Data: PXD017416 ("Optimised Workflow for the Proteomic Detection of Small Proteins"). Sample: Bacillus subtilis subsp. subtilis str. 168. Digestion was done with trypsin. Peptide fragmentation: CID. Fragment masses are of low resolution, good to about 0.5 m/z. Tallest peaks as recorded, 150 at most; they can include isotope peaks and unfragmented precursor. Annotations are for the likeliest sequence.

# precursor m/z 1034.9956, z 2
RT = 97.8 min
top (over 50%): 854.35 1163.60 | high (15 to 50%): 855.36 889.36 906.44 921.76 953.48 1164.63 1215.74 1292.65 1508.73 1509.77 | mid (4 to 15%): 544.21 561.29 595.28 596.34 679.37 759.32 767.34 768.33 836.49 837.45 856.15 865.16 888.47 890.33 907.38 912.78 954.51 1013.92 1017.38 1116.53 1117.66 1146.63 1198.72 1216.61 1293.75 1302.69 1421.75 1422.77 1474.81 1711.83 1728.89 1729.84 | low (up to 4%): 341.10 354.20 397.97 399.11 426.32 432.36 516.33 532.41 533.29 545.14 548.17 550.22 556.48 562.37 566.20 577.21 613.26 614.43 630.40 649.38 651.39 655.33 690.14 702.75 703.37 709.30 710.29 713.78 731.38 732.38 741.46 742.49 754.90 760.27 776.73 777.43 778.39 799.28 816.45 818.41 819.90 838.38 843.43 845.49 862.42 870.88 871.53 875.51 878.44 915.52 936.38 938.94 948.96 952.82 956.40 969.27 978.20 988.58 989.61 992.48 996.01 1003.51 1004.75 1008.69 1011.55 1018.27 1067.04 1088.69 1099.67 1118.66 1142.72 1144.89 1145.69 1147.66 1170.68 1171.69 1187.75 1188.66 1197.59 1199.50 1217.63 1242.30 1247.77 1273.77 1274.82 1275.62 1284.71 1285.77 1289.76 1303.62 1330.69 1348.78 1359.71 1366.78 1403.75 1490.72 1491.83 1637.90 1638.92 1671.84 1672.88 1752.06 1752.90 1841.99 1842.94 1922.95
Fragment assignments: y4 = 432.36 | a5 = 533.29 | b5 = 561.29 | b5 13C = 562.37 | y5 = 595.28 | b6-H2O = 630.40 | y6 = 710.29 | b7-H2O = 759.32 | b7-H2O 13C = 760.27 | y7 = 767.34 | b7 = 777.43 | b7 13C = 778.39 | y8 = 854.35 | y8 13C = 855.36 | a8 = 878.44 | b8-H2O = 888.47 | b8 = 906.44 | b8 13C = 907.38 | y17²⁺ = 921.76 | y9-NH3 = 936.38 | y9 = 953.48 | y9 13C = 954.51 | b9 = 1003.51 | b10 = 1116.53 | b10 13C = 1117.66 | y11-NH3 = 1146.63 | y11-NH3 13C = 1147.66 | y11 = 1163.60 | y11 13C = 1164.63 | b11-H2O = 1197.59 | b11 = 1215.74 | b11 13C = 1216.61 | y12-NH3 = 1275.62 | y12 = 1292.65 | y12 13C = 1293.75 | b12 = 1302.69 | b12 13C = 1303.62 | b13 = 1359.71 | y13 = 1421.75 | y13 13C = 1422.77 | b14 = 1474.81 | y14-H2O = 1490.72 | y14 = 1508.73 | y14 13C = 1509.77 | y15 = 1671.84 | y16-NH3 = 1711.83 | y16 = 1728.89 | y17 = 1841.99 | y17 13C = 1842.94 | b18 = 1922.95
Match: (+57.02)-GILGYSEEPLVSGDYNGNK (65%) / something unlisted (35%)
Measured neutral mass: 2067.977 Da